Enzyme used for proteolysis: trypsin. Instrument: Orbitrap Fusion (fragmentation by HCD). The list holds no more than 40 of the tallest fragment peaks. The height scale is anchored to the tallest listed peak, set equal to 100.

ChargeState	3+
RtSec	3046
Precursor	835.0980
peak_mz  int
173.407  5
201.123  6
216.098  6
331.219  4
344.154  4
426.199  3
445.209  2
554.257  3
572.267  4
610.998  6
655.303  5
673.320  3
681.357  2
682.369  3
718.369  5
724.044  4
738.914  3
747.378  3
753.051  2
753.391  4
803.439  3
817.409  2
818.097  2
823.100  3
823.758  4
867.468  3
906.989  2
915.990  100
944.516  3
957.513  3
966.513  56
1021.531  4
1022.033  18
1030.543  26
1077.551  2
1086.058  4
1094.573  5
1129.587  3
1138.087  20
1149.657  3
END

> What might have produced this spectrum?
1. EVSQQTPQEIVDLIASTFADRR (prob. 99%)

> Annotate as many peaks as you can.
ion	m/z
y16++	915.990
y17++	966.513
y18++	1030.543
y20++	1138.087
y18-NH3++	1022.033
a2+	201.123
int. SQ	216.098
y19++	1094.573
b6-H2O+	655.303
y18-H2O++	1021.531
b5+	572.267
y2+	331.219
y19-NH3++	1086.058
b6+	673.320
y15++	867.468
b4-H2O+	426.199
y20-NH3++	1129.587
y17-H2O++	957.513
y12++	682.369
y14++	803.439
y13++	738.914
b5-H2O+	554.257
y16-H2O++	906.989

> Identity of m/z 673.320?
The ion b6+ gives the peak at m/z 673.320; it corresponds to the first 6 residues (EVSQQT), charge 1+.

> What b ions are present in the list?
b5 and b6.

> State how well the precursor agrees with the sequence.
The calculated m/z equals 835.0978; accordingly, the error equals +0.3 ppm.